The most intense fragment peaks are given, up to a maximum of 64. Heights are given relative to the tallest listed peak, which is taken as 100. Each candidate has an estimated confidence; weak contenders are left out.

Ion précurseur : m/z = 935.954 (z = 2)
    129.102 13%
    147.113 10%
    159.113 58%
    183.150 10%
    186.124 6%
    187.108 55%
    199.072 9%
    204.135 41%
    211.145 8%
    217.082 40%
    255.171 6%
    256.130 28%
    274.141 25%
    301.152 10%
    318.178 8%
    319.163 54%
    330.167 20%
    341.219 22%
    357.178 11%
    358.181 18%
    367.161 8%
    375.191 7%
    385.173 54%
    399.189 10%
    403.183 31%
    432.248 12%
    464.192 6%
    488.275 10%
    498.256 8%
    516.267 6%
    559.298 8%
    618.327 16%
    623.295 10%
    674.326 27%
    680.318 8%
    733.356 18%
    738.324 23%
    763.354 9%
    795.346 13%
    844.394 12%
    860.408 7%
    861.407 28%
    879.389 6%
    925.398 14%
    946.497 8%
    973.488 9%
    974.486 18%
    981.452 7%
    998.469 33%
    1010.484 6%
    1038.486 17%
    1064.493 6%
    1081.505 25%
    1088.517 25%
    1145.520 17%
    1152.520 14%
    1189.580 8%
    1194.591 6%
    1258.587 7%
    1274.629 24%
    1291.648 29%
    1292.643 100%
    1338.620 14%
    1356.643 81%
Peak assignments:
ion	m/z
y(1)-H2O+	129.102
y(1)+	147.113
a(2)+	159.113
internal LP-CO	183.150
y(2)-H2O+	186.124
b(2)+	187.108
internal SE-H2O	199.072
y(2)+	204.135
internal LP	211.145
internal SE	217.082
b(3)-H2O+	256.130
b(3)+	274.141
y(3)-H2O+	301.152
y(3)+	319.163
internal SEL	330.167
internal PIM(+15.99)	358.181
a(4)+	375.191
b(4)-H2O+	385.173
b(4)+	403.183
y(4)+	432.248
a(5)+	488.275
b(5)-H2O+	498.256
b(5)+	516.267
y(5)+	618.327
internal PIM(+15.99)HQ	623.295
y(6)+	733.356
internal PIM(+15.99)HQD	738.324
y(7)-NH3+	844.394
y(7)+	861.407
b(9)-CH4SO+	946.497
y(8)-NH3+	981.452
y(8)+	998.469
y(9)-CH4SO+	1081.505
y(9)+	1145.520
b(11)-CH4SO+	1189.580
y(10)-CH4SO+	1194.591
y(10)+	1258.587
y(11)-CH4SO+	1291.648
y(11)-NH3+	1338.620
Interpretation: SVSELPIM(+15.99)HQDWLN(+0.98)GK
Confidence in the match: 99%
Modifications: oxidation on M8 and deamidation on N14
Elemental formula: C82H127N21O27S
Calculated monoisotopic mass: 1869.8931 Da
Observed mass: 1869.893 Da

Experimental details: Sample organism: Homo sapiens. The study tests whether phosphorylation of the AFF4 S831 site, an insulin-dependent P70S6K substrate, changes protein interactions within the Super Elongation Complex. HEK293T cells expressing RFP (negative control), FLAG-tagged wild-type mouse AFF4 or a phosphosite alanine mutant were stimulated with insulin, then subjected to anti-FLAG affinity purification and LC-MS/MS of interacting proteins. Sample details: strain: HEK293T; material: cells; treatment: insulin; dose: 100 nM; time: 30 min; extract: anti-FLAG immunoprecipitation. The protease here was trypsin. These spectra were measured on Orbitrap Fusion Lumos. Fragment m/z values are singly charged equivalents where a charge could be assigned, and as recorded otherwise.